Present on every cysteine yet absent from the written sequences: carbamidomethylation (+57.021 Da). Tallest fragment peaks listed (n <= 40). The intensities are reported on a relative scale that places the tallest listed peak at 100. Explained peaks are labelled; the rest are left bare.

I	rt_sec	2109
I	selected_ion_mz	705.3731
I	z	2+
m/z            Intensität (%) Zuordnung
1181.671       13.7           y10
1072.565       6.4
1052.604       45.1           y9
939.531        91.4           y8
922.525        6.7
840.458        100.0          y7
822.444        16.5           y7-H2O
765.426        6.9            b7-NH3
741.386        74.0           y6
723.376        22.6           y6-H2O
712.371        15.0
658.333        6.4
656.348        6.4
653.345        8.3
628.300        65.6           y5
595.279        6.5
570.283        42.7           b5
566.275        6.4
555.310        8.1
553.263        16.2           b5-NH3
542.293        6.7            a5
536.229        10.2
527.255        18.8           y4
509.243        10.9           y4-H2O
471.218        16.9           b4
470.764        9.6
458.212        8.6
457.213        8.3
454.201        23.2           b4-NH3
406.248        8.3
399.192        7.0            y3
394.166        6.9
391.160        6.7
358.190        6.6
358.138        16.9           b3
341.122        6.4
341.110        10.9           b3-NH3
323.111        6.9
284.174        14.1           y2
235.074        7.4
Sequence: NNELVVLTQDHK - 99%
Precursor error: +0.4 ppm; Bonds covered: 9 of 11; Neutral mass: 1408.732 Da; Residues whose order the peaks leave open: H11-K12

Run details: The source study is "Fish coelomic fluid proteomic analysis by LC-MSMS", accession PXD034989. The proteins underwent trypsin digestion. The instrument was timsTOF Pro.